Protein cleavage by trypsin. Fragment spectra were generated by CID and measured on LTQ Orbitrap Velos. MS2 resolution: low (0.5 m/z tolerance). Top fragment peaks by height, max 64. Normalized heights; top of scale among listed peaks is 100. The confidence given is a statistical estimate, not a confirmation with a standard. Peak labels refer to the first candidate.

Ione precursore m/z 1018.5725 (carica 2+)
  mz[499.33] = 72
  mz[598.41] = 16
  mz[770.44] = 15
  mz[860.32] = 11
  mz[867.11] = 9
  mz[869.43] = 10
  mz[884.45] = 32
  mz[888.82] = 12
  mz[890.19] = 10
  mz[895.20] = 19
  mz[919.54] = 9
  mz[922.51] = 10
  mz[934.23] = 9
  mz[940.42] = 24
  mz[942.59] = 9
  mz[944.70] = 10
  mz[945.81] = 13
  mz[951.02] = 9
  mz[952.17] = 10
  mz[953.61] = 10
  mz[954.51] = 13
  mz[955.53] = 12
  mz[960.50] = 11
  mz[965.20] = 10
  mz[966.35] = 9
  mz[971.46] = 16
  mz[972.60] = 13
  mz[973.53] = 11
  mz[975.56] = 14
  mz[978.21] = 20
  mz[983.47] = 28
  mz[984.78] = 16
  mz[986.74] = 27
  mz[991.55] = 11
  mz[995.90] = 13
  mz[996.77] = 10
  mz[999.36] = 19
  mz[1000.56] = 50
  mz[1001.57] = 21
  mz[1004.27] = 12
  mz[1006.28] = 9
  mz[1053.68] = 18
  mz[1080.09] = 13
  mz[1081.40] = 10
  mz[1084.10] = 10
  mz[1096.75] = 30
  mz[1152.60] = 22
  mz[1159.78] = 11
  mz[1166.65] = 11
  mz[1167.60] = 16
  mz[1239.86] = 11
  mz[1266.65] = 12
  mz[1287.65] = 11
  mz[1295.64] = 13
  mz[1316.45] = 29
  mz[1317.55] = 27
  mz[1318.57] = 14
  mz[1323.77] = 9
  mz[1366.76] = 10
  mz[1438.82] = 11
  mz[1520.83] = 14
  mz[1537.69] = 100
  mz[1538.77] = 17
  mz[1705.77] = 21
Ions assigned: 499.33 [y5], 598.41 [y6 +V], 770.44 [y8 +GD], 884.45 [y9 +N], 983.47 [y10 +V], 1167.60 [y12 +AI], 1295.64 [y13 +Q], 1366.76 [y14 +A], 869.43 [b9], 940.42 [b10 +A], 1053.68 [b11 +I], 1152.60 [b12 +V], 1266.65 [b13 +N], 1323.77 [b14 +G], 1438.82 [b15 +D], 1537.69 [b16 +V], 1705.77 [b18 +PA], 922.51 [b10-H2O], 1520.83 [b16-NH3], 1538.77 [b16 13C]
Leading candidate: TAVVEGLAQAIVNGDVPAAIK (99%)
Modified residues: none
Chemical formula: C90H154N24O29
Theoretical neutral mass: 2035.1314 Da
Explained intensity: 43%
Bond coverage: 11 of 20
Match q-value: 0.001